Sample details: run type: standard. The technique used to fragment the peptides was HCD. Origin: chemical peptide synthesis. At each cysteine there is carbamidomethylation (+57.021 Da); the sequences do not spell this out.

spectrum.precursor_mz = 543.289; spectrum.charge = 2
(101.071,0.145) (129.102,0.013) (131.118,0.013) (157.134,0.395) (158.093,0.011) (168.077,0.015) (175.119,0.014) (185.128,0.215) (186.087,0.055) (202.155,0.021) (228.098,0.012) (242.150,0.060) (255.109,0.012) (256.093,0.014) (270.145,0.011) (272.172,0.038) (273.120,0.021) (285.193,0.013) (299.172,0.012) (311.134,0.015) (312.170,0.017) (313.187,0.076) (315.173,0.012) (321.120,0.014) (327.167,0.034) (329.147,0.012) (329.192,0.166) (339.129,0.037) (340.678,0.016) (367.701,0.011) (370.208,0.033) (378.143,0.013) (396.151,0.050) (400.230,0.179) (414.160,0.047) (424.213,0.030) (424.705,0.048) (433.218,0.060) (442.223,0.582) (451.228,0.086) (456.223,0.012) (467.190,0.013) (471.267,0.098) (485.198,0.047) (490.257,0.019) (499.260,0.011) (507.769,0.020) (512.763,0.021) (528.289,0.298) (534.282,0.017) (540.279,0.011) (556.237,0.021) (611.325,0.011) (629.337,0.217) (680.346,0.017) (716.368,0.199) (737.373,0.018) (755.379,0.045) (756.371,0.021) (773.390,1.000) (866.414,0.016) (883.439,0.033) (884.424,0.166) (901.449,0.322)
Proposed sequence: ALQGSTGAAGPR, confident
Modifications: none; Intensity explained: 87%; Bonds covered: 11 of 11; Residues the ladder does not order: none
Matched peaks: {"imm. Q": 101.07, "a2": 157.13, "y1-NH3": 158.09, "y1": 175.12, "b2": 185.13, "QG internal": 186.09, "LQ internal": 242.15, "QGS-H2O internal": 255.11, "y2": 272.17, "QGS internal": 273.12, "a3": 285.19, "LQG internal": 299.17, "y3-NH3": 312.17, "b3": 313.19, "y7(2+)": 315.17, "y3": 329.19, "b4": 370.21, "y4": 400.23, "y10-H2O(2+)": 442.22, "y10(2+)": 451.23, "y5": 471.27, "y11-NH3(2+)": 499.26, "y11(2+)": 507.77, "y6": 528.29, "p-H2O(2+)": 534.28, "b6-H2O": 540.28, "y7-H2O": 611.33, "y7": 629.34, "y8": 716.37, "y9-H2O": 755.38, "y9": 773.39, "y10-H2O": 883.44, "y10-NH3": 884.42, "y10": 901.45}